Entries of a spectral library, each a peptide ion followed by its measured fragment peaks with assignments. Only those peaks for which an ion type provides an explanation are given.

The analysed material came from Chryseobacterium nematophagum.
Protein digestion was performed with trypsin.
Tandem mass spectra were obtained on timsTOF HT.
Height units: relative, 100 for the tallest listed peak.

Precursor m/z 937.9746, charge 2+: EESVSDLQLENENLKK
346.123 = 1 (b3)
502.335 = 2 (y4)
629.251 = 2 (b6-H2O)
647.253 = 4 (b6)
742.328 = 2 (b7-H2O)
745.424 = 3 (y6)
808.925 = 3 (y14(2+))
870.380 = 1 (b8-H2O)
874.465 = 5 (y7)
888.392 = 3 (b8)
987.555 = 4 (y8)
1115.602 = 4 (y9)
1228.697 = 1 (y10)
1343.720 = 1 (y11)
1430.746 = 12 (y12)
1529.813 = 4 (y13)
1874.945 = 100 (prec)
Match confidence: 0.99

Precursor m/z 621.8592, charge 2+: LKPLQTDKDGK
339.202 = 2 (internal-PLQ)
447.258 = 2 (y4)
555.280 = 2 (internal-PLQTD)
562.283 = 2 (y5)
663.332 = 7 (y6)
683.372 = 3 (internal-PLQTDK)
773.380 = 2 (y7-H2O)
774.365 = 4 (y7-NH3)
791.391 = 12 (y7)
904.474 = 6 (y8)
983.515 = 8 (y9-H2O)
1001.528 = 100 (y9)
1039.577 = 2 (b9)
1111.608 = 2 (y10-H2O)
1129.626 = 10 (y10)
1242.709 = 37 (prec)
Match confidence: 0.99

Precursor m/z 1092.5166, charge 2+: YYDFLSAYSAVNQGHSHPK
376.184 = 1 (internal-DFL)
442.159 = 4 (b3)
468.249 = 1 (y4)
539.252 = 1 (internal-YDFL)
561.231 = 2 (a4)
589.224 = 2 (b4)
662.330 = 2 (y6)
674.321 = 1 (a5)
698.333 = 2 (y13(2+))
702.317 = 2 (b5)
789.346 = 2 (b6)
790.393 = 2 (y7)
842.370 = 3 (b7-H2O)
860.382 = 3 (b7)
904.440 = 6 (y8)
1003.512 = 1 (y9)
1074.538 = 1 (y10)
1075.549 = 2 (y10 isotope)
1161.573 = 8 (y11)
1324.646 = 8 (y12)
1395.656 = 1 (y13)
1482.711 = 4 (y14)
1742.847 = 3 (y16)
1940.850 = 2 (b17)
2184.017 = 100 (prec)
Match confidence: 0.99

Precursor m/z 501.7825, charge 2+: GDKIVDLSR
257.151 = 3 (b5(2+))
262.154 = 2 (y2)
283.135 = 6 (b3-H2O)
301.153 = 2 (b3)
375.233 = 10 (y3)
386.241 = 6 (a4)
396.222 = 14 (b4-H2O)
414.235 = 19 (b4)
415.762 = 11 (y7(2+))
490.261 = 7 (y4)
492.777 = 6 (prec-H2O(2+))
496.268 = 3 (b5-NH3)
513.306 = 13 (b5)
589.333 = 100 (y5)
628.330 = 5 (b6)
702.415 = 61 (y6)
945.526 = 7 (y8)
1002.563 = 27 (prec)
Match confidence: 0.99